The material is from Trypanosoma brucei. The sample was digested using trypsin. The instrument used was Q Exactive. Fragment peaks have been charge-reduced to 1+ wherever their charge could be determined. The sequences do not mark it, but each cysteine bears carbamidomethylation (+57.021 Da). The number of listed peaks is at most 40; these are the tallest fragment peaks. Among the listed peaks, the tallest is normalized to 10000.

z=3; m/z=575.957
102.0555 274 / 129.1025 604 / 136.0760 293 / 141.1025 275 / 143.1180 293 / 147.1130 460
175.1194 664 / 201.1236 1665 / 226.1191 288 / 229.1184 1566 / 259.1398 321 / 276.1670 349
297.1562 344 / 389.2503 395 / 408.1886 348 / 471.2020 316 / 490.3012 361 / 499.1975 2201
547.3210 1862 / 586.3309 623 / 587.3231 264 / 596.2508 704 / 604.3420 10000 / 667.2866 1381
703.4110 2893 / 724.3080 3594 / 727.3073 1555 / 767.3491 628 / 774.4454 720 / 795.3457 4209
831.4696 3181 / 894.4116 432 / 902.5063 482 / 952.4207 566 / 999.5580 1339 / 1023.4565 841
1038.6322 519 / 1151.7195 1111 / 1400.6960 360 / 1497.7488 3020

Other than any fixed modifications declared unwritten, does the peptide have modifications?
No modification to report.

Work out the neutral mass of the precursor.
1724.849 Da, the result of (m/z minus 1.00728) times 3.

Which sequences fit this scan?
VEPPSGCPAGAVGGTLTR
How sure: confident

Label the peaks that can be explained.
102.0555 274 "E immonium" / 129.1025 604 "unknown" / 136.0760 293 "unknown" / 141.1025 275 "unknown" / 143.1180 293 "unknown" / 147.1130 460 "unknown"
175.1194 664 "y1" / 201.1236 1665 "a2" / 226.1191 288 "PAG internal" / 229.1184 1566 "b2" / 259.1398 321 "y2-NH3" / 276.1670 349 "y2"
297.1562 344 "PAGA internal" / 389.2503 395 "y3" / 408.1886 348 "unknown" / 471.2020 316 "unknown" / 490.3012 361 "y4" / 499.1975 2201 "PPSGC internal"
547.3210 1862 "y5" / 586.3309 623 "y6-H2O" / 587.3231 264 "unknown" / 596.2508 704 "PPSGCP internal" / 604.3420 10000 "y6" / 667.2866 1381 "unknown"
703.4110 2893 "y7" / 724.3080 3594 "unknown" / 727.3073 1555 "b7" / 767.3491 628 "unknown" / 774.4454 720 "y8" / 795.3457 4209 "unknown"
831.4696 3181 "y9" / 894.4116 432 "unknown" / 902.5063 482 "y10" / 952.4207 566 "b10" / 999.5580 1339 "y11" / 1023.4565 841 "b11"
1038.6322 519 "unknown" / 1151.7195 1111 "unknown" / 1400.6960 360 "y15" / 1497.7488 3020 "y16"

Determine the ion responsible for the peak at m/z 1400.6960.
The signal at m/z 1400.6960 is annotated y15: the last 15 residues (PSGCPAGAVGGTLTR), charge 1+.

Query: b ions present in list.
b2, b7, b10 and b11.

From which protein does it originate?
Acetyl-CoA carboxylase, putative (Tb08.10K10.720, Q57YR7), residues 1366 to 1383.